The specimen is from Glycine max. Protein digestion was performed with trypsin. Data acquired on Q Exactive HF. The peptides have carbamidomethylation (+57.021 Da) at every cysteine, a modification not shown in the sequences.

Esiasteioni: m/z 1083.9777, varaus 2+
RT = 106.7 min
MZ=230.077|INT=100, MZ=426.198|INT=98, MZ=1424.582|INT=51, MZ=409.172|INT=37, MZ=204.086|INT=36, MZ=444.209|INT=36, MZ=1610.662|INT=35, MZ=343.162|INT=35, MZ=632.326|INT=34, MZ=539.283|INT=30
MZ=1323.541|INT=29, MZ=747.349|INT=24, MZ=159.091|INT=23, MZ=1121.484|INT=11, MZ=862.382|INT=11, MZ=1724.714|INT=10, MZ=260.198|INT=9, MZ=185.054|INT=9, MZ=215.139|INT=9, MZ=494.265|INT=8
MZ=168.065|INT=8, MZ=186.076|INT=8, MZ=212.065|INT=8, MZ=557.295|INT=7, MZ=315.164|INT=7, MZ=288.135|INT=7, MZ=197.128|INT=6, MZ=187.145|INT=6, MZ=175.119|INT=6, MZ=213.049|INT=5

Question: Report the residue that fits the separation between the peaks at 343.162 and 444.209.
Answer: Observed difference: 101.047. Matching residue: threonine (T). Residue mass: 101.048.

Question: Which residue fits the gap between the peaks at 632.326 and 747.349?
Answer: Measured gap 115.023 versus residue mass 115.027: a match to aspartate (D).

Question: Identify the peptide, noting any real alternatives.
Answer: DNLTLWTSDMQDDGADEIK
Chance of being right: 99%

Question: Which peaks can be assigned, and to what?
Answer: 159.091 [immonium W], 187.145 [internal LT-28], 197.128 [internal LT-18], 212.065 [b2-18], 213.049 [b2-17], 215.139 [internal LT], 230.077 [b2], 260.198 [y2], 288.135 [internal WT], 315.164 [a3], 343.162 [b3], 426.198 [b4-18], 444.209 [b4], 539.283 [b5-18], 557.295 [b5], 632.326 [y6], 747.349 [y7], 862.382 [y8], 1121.484 [y10], 1323.541 [y12], 1424.582 [y13], 1610.662 [y14]

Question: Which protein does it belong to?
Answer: 14-3-3 protein SGF14k (SGF14K, A0A0R0GRY6), residues 285 to 303 (other genes whose proteins hold it: 2).

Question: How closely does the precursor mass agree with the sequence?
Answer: Error in ppm: -0.7 (calculated m/z 1083.9784).